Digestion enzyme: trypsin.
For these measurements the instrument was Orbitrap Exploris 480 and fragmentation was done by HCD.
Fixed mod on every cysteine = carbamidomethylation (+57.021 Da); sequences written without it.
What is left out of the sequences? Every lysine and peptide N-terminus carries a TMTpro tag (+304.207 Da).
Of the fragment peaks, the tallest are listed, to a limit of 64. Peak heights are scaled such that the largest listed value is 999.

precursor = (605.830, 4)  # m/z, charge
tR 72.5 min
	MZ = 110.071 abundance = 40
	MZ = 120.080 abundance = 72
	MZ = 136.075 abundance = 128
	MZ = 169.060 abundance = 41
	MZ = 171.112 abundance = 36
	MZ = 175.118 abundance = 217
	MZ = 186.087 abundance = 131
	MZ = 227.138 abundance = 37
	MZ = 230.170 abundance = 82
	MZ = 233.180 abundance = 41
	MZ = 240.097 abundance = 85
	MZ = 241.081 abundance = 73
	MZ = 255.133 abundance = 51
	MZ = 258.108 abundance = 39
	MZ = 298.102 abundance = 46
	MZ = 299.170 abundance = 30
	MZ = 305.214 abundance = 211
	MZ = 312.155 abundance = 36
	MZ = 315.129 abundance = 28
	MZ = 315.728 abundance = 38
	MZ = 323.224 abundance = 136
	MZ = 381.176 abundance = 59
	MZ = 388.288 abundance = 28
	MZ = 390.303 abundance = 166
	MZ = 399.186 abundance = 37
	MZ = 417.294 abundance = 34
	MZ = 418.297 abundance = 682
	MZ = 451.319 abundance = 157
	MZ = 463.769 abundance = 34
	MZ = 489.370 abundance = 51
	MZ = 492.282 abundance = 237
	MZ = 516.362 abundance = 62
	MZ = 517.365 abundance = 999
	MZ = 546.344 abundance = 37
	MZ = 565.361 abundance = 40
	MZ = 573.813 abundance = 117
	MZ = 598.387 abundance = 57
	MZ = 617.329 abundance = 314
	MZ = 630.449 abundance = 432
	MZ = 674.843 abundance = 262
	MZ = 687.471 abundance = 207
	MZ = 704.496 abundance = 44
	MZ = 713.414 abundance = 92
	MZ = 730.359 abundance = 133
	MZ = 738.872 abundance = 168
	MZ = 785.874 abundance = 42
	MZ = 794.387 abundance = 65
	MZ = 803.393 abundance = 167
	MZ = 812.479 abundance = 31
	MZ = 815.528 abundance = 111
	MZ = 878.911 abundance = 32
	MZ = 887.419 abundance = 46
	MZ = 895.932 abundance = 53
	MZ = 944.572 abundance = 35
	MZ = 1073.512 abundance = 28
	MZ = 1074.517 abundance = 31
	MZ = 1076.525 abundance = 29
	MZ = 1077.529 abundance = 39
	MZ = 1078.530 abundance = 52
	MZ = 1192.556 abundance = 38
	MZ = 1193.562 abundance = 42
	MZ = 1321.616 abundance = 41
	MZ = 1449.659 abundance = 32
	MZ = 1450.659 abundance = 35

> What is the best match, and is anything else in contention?
IVLGQEQDSYGGKFDR (0.99)

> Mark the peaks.
mz,ion
175.12,y1
463.77,y5^2
492.28,y6^2
573.81,y7^2
617.33,y8^2
674.84,y9^2
738.87,y10^2
803.39,y11^2
895.93,y13^2
418.30,b1
517.37,b2
630.45,b3
687.47,b4
815.53,b5
944.57,b6
730.36,y10-NH3^2
794.39,y11-H2O^2
887.42,y13-NH3^2
390.30,a1
489.37,a2
171.11,internal LG
186.09,internal GQ
240.10,internal QE-H2O
258.11,internal QE
299.17,internal LGQ
315.13,internal GQE
120.08,immonium F
136.08,immonium Y
305.21,intact tag

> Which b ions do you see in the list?
b1, b2, b3, b4, b5 and b6.

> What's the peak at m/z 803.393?
m/z 803.393 is y11^2: the last 11 residues (EQDSYGGKFDR), charge 2+.

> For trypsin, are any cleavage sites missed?
Number missed: 1, directly after K13.